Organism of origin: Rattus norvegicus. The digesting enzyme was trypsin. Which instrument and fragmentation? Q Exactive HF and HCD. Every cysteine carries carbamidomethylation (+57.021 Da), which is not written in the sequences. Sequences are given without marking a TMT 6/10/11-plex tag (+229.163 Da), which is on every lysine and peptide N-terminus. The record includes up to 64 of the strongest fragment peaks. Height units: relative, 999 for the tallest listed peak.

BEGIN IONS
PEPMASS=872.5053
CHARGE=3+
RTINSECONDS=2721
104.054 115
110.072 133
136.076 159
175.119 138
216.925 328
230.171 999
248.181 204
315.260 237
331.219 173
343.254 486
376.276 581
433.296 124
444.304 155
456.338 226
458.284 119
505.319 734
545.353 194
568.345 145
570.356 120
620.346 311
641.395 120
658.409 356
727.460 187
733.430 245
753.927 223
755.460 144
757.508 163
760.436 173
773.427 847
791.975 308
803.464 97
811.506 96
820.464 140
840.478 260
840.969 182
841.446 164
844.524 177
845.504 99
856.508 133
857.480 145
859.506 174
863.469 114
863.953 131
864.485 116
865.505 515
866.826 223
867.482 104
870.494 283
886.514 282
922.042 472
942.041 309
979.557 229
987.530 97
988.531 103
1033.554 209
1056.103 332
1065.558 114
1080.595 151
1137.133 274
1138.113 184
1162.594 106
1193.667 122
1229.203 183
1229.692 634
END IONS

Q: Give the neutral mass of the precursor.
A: 2614.494 Da [(m/z − 1.00728) × 3].

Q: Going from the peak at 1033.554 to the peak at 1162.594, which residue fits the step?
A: With a residue mass of 129.043, glutamate (E) matches the gap of 129.040.

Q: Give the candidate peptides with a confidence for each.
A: ILSDDIPIKEYHIDEK (near certain)

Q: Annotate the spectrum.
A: 110.072 imm(H) | 136.076 imm(Y) | 230.171 tag ion | 315.260 a1 | 343.254 b1 | 376.276 y1 | 456.338 b2 | 505.319 y2 | 620.346 y3 | 658.409 b4 | 727.460 b9 2+ | 733.430 y4 | 760.436 y8 2+ | 773.427 b5 | 791.975 b10 2+ | 856.508 y10-H2O 2+ | 865.505 y10 2+ | 866.826 parent-NH3 3+ | 870.494 y5 | 886.514 b6 | 922.042 y11 2+ | 942.041 b12 2+ | 979.557 y12 2+ | 1033.554 y6 | 1056.103 b14 2+ | 1080.595 y14 2+ | 1137.133 y15 2+ | 1162.594 y7

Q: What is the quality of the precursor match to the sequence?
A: The error is +4.4 ppm, given a calculated m/z of 872.5015.

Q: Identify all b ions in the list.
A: b1, b2, b4, b5, b6, b9, b10, b12 and b14.